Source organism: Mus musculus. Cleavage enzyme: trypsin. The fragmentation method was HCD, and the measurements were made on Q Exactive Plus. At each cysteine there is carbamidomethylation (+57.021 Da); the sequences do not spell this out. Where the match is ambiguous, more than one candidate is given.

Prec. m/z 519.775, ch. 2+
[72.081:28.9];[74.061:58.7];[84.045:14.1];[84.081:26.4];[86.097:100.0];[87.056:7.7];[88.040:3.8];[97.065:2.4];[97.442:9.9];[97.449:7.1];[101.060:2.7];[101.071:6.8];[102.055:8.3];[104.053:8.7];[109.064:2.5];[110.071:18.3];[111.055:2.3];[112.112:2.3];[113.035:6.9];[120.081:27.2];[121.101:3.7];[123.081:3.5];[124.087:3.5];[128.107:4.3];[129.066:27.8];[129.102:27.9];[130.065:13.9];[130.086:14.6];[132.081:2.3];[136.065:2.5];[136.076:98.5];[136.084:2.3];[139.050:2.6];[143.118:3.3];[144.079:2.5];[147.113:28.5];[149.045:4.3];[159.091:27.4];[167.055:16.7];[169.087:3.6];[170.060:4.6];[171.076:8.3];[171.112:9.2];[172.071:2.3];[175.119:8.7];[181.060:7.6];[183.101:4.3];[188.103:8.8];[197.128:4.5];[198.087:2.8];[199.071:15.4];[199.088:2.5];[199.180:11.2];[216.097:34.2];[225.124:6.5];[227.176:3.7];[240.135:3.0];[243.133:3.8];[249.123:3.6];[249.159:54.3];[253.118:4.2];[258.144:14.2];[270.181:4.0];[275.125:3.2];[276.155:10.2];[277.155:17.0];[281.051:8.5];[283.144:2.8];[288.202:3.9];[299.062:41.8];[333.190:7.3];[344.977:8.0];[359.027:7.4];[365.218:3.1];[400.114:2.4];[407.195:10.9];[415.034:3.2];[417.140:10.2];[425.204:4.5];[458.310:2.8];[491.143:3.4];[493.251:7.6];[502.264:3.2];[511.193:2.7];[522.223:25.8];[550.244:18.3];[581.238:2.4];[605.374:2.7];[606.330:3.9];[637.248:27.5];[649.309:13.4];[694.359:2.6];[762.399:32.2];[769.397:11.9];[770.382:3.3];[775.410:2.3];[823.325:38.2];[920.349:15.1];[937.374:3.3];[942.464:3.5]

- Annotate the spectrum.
  - y1 +K, 147.11
- y2 +W, 333.19
- y4 +GC, 550.24
- y5 +V, 649.31
- y6 +L, 762.40
- b2 +YI, 277.16
- y1-18, 129.10
- y1-17, 130.09
- a2, 249.16
- int(LVG), 270.18
- imm V, 72.08
- imm K-17, 84.08
- imm L/I, 86.10
- imm Y, 136.08
- imm W, 159.09

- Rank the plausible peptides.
  YILVGCWK
Confidence in the match: 98%

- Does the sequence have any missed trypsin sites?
  Missed cleavages: none.

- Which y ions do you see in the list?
  y1, y2, y4, y5 and y6.

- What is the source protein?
  Brefeldin A-inhibited guanine nucleotide-exchange protein 3 (Arfgef3, Q3UGY8), residues 859 to 866.

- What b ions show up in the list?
  b2.